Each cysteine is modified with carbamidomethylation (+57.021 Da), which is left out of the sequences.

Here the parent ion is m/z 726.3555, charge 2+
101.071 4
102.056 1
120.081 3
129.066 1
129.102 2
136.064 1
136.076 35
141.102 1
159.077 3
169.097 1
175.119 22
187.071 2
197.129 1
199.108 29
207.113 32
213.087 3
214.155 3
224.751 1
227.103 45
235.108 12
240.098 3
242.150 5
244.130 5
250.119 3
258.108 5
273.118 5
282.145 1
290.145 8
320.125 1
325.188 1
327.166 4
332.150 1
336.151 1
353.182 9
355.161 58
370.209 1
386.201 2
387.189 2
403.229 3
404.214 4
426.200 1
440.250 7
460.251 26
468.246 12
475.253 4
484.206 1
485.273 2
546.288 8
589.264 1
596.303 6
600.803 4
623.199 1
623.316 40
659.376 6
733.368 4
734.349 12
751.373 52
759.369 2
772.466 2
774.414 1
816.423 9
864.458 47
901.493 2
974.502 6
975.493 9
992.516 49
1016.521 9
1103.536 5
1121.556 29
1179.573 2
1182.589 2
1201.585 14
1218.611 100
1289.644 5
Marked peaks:
y(3) +QEK 404.214
y(4) +A 475.253
y(5) +A 546.288
y(6) +L 659.376
y(7) +L 772.466
y(8) +E 901.493
y(9) +D 1016.521
y(10) +Y 1179.573
b(2) +AS 159.077
b(3) +N 273.118
y(1)-H2O 129.102
y(3)-H2O 386.201
y(3)-NH3 387.189
imm(Q) 101.071
imm(E) 102.056
imm(Y) 136.076
Possible peptides:
1. ASNYDELLAAQEK - 0.90
Modifications: none
Elemental formula: C62H98N16O24
Theoretical neutral mass: 1450.6940 Da
Mass error: +1.7 ppm
Explained intensity: 11%
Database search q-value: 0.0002
Precursor neutral mass: 1450.696 Da
Order taken from the database: A1-S2, Q11-K13

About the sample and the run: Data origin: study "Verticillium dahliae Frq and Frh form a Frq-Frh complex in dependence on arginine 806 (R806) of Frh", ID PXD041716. Derived from Verticillium dahliae JR2. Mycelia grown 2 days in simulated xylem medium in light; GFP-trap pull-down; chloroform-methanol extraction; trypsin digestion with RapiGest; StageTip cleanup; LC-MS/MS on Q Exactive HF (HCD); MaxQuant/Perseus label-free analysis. The sample: strain: JR2; material: mycelium; medium: simulated xylem medium; time: 2 days; extract: GFP pull-down eluate. The protease here was trypsin. For these measurements the instrument was Q Exactive HF. Multiply charged fragments may be listed at their singly charged m/z, since the data were charge-deconvoluted.